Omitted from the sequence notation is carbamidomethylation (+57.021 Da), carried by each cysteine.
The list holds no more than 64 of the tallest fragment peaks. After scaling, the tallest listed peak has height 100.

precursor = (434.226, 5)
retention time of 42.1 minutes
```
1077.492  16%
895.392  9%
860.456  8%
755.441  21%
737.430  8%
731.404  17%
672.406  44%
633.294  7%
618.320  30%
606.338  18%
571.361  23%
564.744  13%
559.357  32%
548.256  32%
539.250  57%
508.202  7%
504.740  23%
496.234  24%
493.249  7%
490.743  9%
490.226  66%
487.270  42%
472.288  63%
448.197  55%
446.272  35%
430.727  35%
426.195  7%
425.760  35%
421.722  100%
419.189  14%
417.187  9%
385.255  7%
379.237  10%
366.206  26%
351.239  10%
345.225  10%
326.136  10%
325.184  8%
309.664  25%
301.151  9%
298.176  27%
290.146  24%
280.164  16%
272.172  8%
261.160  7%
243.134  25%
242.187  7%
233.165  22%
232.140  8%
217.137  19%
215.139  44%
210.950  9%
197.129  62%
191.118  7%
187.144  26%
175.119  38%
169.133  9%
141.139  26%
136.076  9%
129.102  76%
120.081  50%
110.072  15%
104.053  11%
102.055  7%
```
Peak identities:
y1	175.119
y2	290.146
y3	419.189
y4	490.226
y5	618.320
y5++	309.664
y6	731.404
y6++	366.206
y7++	430.727
y8++	487.270
y8+++	325.184
b4	496.234
b5	633.294
b7	895.392
b7++	448.197
b8++	504.740
b9++	548.256
y5-NH3++	301.151
y7-H2O++	421.722
b9-H2O	1077.492
b9-H2O++	539.250
a2	217.137
int IE-CO	215.139
int LK	242.187
int IE	243.134
imm. E	102.055
imm. M	104.053
imm. H	110.072
imm. F	120.081
Candidates, best first:
1. MLHNHFDLSVIELKAEDR (confidence 99%)
Modified residues: none | Elemental formula: C95H151N27O29S | Matched intensity: 54% | Protein match: Cell division control protein 45 homolog (CDC45, O75419) | Location: 537-554 | Stretches of unproven order: M1-N4, F6-D7

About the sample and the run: Material from Homo sapiens was analysed. Sample details: strain: HEK293T; medium: DMEM with 10% fetal calf serum and 2 mM glutamine; method: Q Exactive, HCD, label-free. Protein cleavage by trypsin. For these spectra the fragmentation method was HCD.